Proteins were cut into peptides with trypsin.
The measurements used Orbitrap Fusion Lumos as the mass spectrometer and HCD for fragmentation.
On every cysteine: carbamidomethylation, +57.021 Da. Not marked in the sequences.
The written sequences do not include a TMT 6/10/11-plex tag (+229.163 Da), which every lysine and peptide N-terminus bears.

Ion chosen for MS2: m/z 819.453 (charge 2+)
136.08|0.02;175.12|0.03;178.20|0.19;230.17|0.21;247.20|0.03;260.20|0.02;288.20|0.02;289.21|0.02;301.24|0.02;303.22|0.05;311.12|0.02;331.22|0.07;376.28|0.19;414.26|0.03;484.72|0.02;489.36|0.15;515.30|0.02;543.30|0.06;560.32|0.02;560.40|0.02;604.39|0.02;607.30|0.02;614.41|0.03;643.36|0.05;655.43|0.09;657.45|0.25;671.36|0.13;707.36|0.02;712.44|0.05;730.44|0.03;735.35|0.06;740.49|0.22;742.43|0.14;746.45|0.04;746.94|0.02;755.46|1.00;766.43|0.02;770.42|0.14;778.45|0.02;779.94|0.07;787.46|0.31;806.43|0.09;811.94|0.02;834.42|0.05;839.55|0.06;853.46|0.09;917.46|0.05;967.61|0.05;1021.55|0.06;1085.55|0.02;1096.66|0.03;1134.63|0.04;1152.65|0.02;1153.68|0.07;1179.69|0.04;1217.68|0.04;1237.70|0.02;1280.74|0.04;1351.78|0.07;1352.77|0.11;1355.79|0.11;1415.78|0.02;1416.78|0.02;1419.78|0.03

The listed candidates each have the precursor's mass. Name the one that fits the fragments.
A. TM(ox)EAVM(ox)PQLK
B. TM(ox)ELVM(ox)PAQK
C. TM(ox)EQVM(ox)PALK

C (TM(ox)EQVM(ox)PALK). Matched b and y ions per candidate: 4 for A, 3 for B and 8 for C.

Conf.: very high
What each peak is: y1 +K (376.28); y2 +L (489.36); y3 +A (560.40); y4 +P (657.45); b1 +T (331.22); b3 +M(ox)E (607.30); b4 +Q (735.35); b5 +V (834.42); y5-CH4SO (740.49); y5-NH3 (787.46); y6-CH4SO (839.55); y7-CH4SO (967.61); y8-CH4SO (1096.66); b2-CH4SO (414.26); b3-CH4SO (543.30); b4-CH4SO (671.36); b5-CH4SO (770.42); b6-CH4SO (917.46); b8-CH4SO (1085.55); a1 (303.22); a4 (707.36); a5 (806.43); intact tag (230.17)